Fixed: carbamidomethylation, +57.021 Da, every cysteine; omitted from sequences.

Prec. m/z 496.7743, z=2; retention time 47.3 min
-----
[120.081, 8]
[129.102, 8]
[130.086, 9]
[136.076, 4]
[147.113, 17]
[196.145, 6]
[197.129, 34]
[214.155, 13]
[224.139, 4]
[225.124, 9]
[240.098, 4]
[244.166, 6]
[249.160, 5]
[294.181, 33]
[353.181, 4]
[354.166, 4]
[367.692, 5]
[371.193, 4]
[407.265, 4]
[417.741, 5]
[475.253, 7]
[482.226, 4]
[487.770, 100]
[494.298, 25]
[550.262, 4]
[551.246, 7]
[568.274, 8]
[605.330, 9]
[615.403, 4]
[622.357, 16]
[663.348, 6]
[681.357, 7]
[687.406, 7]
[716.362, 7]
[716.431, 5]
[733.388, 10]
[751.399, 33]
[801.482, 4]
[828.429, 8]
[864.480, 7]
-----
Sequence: QLEQSIFK
Posterior probability: 99%
Formula: C45H73N11O14
Calculated mass: 991.5338 Da
Precursor error: +0.2 ppm
Bonds covered: 7 of 7
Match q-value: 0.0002
From protein: Transcriptional regulator, Fur family (cbdbA24, A0A916KL78)
Residues: 111-118
Measured neutral mass: 991.534 Da
Identified fragments: y1 147.113, y2 294.181, y3 407.265, y4 494.298, y5 622.357, y6 751.399, y7 864.480, b3 371.193, y1-H2O 129.102, y1-NH3 130.086, y5-NH3 605.330, y6-H2O 733.388, y6-NH3++ 367.692, b2-H2O 224.139, b2-NH3 225.124, b3-H2O 353.181, b3-NH3 354.166, b4-NH3 482.226, b5-H2O 568.274, b6-H2O 681.357, b7-H2O 828.429, a2 214.155, parent-H2O++ 487.770, immonium F 120.081

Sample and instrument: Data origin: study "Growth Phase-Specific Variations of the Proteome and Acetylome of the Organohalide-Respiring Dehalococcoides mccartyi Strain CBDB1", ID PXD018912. The sample was sourced from Dehalococcoides mccartyi CBDB1. The study examines how the proteome and the lysine acetylome of the organohalide-respiring bacterium Dehalococcoides mccartyi strain CBDB1 change across growth phases when it grows on 1,2,3-trichlorobenzene. Triplicate cultures were harvested in exponential and stationary phase. A second experiment also covered the inoculum and a control culture without electron acceptor, alongside transcript quantification of reductive dehalogenase genes. Sample details: strain: CBDB1; material: cells; medium: carbonate-buffered synthetic medium with acetate, hydrogen and 1,2,3-trichlorobenzene. The protease used was trypsin.